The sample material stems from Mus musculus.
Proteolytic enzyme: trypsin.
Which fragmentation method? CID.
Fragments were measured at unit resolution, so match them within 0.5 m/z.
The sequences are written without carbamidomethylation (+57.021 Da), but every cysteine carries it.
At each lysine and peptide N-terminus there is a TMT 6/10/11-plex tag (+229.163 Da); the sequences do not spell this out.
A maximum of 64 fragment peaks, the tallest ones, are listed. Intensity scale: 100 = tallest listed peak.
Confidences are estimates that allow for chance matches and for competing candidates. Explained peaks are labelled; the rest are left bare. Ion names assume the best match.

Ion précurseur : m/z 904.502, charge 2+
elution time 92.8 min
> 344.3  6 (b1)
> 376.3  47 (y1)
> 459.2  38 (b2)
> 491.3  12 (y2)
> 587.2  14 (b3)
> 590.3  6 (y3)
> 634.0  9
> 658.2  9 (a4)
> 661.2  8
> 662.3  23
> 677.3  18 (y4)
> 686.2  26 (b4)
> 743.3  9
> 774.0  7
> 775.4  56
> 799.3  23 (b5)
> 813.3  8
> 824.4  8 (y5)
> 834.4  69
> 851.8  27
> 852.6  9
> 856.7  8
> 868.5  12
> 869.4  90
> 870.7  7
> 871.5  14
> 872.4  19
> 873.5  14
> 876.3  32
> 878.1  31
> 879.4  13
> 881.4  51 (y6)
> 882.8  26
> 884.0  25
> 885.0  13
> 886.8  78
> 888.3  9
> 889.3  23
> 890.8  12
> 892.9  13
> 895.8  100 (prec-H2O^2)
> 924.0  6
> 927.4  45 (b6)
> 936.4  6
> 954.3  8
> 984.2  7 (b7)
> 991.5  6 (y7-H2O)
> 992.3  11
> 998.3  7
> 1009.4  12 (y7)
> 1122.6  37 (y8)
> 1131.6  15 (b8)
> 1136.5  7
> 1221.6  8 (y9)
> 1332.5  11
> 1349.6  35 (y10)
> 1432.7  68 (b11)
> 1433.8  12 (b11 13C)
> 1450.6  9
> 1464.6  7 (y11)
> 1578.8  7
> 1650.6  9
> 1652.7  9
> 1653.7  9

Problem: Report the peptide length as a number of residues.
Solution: Number of residues: 12.

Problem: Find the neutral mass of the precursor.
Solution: It comes to 1806.989 Da, via (m/z − 1.00728) × 2.

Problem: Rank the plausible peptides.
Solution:
  NDQVLQGFSVDK (prob. 99%)